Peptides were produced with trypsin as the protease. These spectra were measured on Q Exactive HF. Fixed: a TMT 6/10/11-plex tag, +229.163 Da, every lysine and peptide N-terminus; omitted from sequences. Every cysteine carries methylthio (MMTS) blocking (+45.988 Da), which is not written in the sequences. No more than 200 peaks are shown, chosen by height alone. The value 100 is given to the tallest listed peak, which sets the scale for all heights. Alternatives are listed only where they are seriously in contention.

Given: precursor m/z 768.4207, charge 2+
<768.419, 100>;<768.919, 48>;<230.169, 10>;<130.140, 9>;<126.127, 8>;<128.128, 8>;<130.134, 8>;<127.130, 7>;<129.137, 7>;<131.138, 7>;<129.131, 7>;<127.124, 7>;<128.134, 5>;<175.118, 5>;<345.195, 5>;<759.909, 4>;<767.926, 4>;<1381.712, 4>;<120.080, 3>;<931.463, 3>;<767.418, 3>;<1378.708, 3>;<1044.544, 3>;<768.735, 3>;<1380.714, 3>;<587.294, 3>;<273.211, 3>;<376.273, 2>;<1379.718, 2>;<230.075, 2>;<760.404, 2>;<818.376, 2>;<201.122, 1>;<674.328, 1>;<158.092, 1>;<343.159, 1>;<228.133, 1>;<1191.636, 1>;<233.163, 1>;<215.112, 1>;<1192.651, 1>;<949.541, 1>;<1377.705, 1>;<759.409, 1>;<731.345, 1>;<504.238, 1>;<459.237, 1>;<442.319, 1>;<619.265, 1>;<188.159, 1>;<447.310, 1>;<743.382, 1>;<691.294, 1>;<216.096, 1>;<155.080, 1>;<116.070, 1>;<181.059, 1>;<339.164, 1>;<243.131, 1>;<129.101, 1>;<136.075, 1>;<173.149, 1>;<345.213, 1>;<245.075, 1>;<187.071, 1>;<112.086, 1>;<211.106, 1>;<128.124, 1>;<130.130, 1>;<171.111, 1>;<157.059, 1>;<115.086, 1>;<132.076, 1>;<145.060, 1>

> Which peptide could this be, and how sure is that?
DNQSGSLLFIGR
Certainty: firm

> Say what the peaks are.
112.086 imm(R-NH3); 120.080 imm(F); 126.127 reporter ion; 127.124 reporter ion; 127.130 reporter ion; 128.124 reporter ion; 128.128 reporter ion; 128.134 reporter ion; 129.131 reporter ion; 129.137 reporter ion; 130.130 reporter ion; 130.134 reporter ion; 130.140 reporter ion; 131.138 reporter ion; 145.060 internal SG; 158.092 y1-NH3; 171.111 internal IG; 175.118 y1; 201.122 internal SL; 215.112 y2-NH3; 216.096 internal QS; 230.169 tag ion; 345.195 b1; 459.237 b2; 587.294 b3; 674.328 b4; 731.345 b5; 759.409 precursor-H2O²⁺; 759.909 precursor-NH3²⁺; 760.404 precursor-NH3²⁺ isotope; 768.419 precursor²⁺; 768.919 precursor²⁺ isotope; 818.376 b6; 931.463 b7; 949.541 y9; 1044.544 b8

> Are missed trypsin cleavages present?
No, none.

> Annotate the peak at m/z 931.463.
The ion observed at m/z 931.463 is b7. It represents the first 7 residues (DNQSGSL), charge 1+.

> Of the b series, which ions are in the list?
b1, b2, b3, b4, b5, b6, b7 and b8.

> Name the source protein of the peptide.
Serpin H1 (Serpinh1, P19324, Mus musculus), residues 393 to 404 (other genes whose proteins hold it: 1).